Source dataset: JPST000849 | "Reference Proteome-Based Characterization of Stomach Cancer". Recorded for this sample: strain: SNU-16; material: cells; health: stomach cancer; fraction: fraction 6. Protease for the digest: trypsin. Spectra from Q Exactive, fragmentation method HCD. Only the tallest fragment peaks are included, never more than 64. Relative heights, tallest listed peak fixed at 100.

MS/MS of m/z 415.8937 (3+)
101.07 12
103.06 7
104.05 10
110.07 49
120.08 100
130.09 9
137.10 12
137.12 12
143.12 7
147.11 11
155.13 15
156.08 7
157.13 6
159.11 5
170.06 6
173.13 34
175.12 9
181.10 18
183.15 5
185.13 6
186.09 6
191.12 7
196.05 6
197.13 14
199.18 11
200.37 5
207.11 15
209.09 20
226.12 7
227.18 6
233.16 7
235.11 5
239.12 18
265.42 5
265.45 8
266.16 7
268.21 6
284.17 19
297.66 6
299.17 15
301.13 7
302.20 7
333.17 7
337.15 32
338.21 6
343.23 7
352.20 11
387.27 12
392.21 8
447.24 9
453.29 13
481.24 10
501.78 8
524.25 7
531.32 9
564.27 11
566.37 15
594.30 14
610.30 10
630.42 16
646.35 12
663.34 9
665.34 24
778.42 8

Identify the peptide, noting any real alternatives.
EPQLIAFYHK 99%

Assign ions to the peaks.
Q immonium (101.07); H immonium (110.07); F immonium (120.08); y1-NH3+ (130.09); y1+ (147.11); b2-H2O+ (209.09); y2-H2O+ (266.16); y2+ (284.17); y4++ (297.66); y5++ (333.17); b3-H2O+ (337.15); y3+ (447.24); y8-NH3++ (501.78); y4+ (594.30); y5+ (665.34); y6+ (778.42)

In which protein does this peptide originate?
Sodium/hydrogen exchanger 1 (SLC9A1, P19634), residues 570 to 579.

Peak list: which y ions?
y1, y2, y3, y4, y5 and y6.

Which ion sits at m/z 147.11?
m/z 147.11: y1+, the last residue (K), charge 1+.

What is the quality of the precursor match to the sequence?
Calculated m/z: 415.8924; error: +3.1 ppm.